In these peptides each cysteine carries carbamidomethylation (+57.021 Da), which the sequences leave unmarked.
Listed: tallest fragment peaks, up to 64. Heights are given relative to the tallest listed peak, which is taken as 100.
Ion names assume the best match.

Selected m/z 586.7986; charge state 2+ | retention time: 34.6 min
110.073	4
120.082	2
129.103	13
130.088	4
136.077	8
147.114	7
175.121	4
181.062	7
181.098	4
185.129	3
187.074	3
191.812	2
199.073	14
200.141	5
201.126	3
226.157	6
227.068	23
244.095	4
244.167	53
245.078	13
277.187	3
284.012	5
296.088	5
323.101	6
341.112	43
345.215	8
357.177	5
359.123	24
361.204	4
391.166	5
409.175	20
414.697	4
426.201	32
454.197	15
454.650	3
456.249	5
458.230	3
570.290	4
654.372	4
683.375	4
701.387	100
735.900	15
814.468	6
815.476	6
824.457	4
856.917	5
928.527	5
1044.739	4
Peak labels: y1 +K (147.114) | y2 +P (244.167) | y3 +T (345.215) | y6 +LNE (701.387) | y7 +I (814.468) | y8 +N (928.527) | b2 +ED (245.078) | b3 +N (359.123) | y1-H2O (129.103) | y1-NH3 (130.088) | y2-H2O (226.157) | y4-H2O (456.249) | y5-H2O (570.290) | y6-H2O (683.375) | b2-H2O (227.068) | b3-H2O (341.112) | b4-H2O (454.197) | internal-NE (244.095) | internal-LNE (357.177) | internal-LNET (458.230) | y7 isotope (815.476)
Best match: EDNILNETPK (99%)
Modified residues: none
Molecular formula: C49H81N13O20
Theoretical neutral mass: 1171.5721 Da
Mass error: +9.0 ppm
Matched intensity: 66%
Backbone bonds with an ion: 6 of 9
Source protein: Aprataxin and PNK-like factor (APLF, Q8IW19)
Neutral mass: 1171.583 Da
Order not shown by the fragments: E1-D2, L5-E7

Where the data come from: Species: Homo sapiens. Fragmented using HCD.